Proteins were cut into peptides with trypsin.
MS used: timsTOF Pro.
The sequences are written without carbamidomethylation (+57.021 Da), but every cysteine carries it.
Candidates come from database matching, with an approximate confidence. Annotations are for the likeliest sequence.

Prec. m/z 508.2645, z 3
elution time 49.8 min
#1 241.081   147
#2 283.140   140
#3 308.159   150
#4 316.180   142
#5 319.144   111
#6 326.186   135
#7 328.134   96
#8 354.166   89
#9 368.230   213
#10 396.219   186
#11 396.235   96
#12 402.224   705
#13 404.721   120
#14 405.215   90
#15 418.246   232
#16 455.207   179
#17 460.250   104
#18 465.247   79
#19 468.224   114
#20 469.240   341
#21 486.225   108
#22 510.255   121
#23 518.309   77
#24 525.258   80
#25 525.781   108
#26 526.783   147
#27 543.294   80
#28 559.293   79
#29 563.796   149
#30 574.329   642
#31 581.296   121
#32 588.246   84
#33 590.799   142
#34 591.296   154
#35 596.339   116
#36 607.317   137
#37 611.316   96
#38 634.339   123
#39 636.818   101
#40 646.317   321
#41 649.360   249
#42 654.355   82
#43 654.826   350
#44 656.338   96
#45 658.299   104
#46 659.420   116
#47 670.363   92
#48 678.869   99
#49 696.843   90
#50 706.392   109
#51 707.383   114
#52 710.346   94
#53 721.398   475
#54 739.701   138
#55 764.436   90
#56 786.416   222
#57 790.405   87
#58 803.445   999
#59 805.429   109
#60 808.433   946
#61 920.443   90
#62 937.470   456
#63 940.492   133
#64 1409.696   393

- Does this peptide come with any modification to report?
  Nope.

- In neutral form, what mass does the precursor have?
  1521.772 Da [(m/z − 1.00728) × 3].

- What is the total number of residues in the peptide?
  Number of residues: 13.

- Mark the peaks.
  y3 (418.246) | y5 (574.329) | y6 (721.398) | y7 (808.433) | y7²⁺ (404.721) | y8 (937.470) | y8²⁺ (469.240) | y9²⁺ (525.781) | y11²⁺ (654.826) | y12 (1409.696) | y8-NH3 (920.443) | y10-H2O²⁺ (581.296) | y11-NH3²⁺ (646.317) | y12-NH3²⁺ (696.843) | b4-H2O (455.207)

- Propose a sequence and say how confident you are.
  LTEELESFGVKDR (almost certain)

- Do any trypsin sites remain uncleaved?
  1, after K11.

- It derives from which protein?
  Na+/H+-dicarboxylate symporter (SAMN05444388_10245, A0A1M5ID23), residues 290 to 302.